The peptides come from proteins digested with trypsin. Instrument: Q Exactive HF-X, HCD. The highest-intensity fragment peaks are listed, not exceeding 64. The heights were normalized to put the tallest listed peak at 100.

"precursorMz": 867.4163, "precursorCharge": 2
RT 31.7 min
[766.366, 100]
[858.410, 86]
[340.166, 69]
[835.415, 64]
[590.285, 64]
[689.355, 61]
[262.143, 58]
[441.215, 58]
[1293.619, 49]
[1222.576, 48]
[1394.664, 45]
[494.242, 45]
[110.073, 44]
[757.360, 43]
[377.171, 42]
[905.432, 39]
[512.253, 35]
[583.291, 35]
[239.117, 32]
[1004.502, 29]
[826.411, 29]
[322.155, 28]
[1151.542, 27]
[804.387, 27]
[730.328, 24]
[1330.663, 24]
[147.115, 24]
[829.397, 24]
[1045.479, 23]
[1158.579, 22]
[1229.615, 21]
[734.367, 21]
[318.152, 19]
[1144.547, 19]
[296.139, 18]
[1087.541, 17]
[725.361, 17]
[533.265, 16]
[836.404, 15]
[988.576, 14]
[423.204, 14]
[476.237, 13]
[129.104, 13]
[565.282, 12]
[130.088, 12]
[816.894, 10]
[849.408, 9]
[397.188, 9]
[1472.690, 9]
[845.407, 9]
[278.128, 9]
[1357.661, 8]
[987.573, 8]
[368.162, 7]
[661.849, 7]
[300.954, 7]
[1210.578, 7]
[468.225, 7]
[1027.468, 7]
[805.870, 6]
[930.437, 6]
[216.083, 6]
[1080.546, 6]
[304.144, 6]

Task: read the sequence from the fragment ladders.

The precursor sits at m/z 867.4163 with charge 2+, so the neutral mass is 1732.818 Da.

Start at 19.018 (water plus a proton) and follow the y series from the C-terminus:
y1 147.115: +128.097 = K
y2 262.143: +115.028 = D
y3 377.171: +115.028 = D
y4 476.237: +99.066 = V
y5 533.265: +57.028 = G
y6 590.285: +57.020 = G
y7 689.355: +99.070 = V
y8 804.387: +115.032 = D
y9 905.432: +101.045 = T
y10 1004.502: +99.070 = V
y11 1151.542: +147.040 = M(+15.99)
y12 1222.576: +71.034 = A
y13 1293.619: +71.043 = A
y14 1394.664: +101.045 = T
Subtract the last y ion from the whole peptide (MH+): 339.16 = residues left unassigned

The b ladder begins at 1.007 (a proton) and is read from the N-terminus:
b 340.166: +339.159 = residues left unassigned
b 441.215: +101.049 = T
b 512.253: +71.038 = A
b 583.291: +71.038 = A
b 730.328: +147.037 = M(+15.99)
b 829.397: +99.069 = V
b 1045.479: +216.082 = possibly D + T, or E + S (order not shown)
b 1144.547: +99.068 = V
b 1357.661: +213.114 = possibly G + R, or N + V (order not shown)
b 1472.690: +115.029 = D
Gap between the last b ion and the whole peptide (MH+, less water): 243.12 = possibly D + K, or R + S (order not shown)

These singly charged ions give only part of the sequence: [gap 339.159]TAAM[Oxidation]VTDVGGVDDK.

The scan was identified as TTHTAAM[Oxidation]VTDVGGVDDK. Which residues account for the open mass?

- TTH: calculated 339.154, observed 339.159
Total: 1732.794 Da calculated, 1732.818 Da from the precursor.

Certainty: 99%
Peak labels:
766.366  y15 2+
858.410  precursor-H2O 2+
340.166  b3
835.415  precursor-CH4SO 2+
590.285  y6
689.355  y7
262.143  y2
441.215  b4
1293.619  y13
1222.576  y12
1394.664  y14
494.242  b5-H2O
110.073  Imm-H
757.360  y15-H2O 2+
377.171  y3
905.432  y9
512.253  b5
583.291  b6
239.117  int(TH)
1004.502  y10
322.155  b3-H2O
1151.542  y11
804.387  y8
730.328  b7
1330.663  y14-CH4SO
147.115  y1
829.397  b8
1045.479  b10
1158.579  y12-CH4SO
1229.615  y13-CH4SO
734.367  y15-CH4SO 2+
318.152  int(AM[Oxidation]V)
1144.547  b11
1087.541  y11-CH4SO
533.265  y5
423.204  b4-H2O
476.237  y4
129.104  y1-H2O
565.282  b6-H2O
130.088  y1-NH3
816.894  y16 2+
1472.690  b15
1357.661  b14
1027.468  b10-H2O
1080.546  b11-CH4SO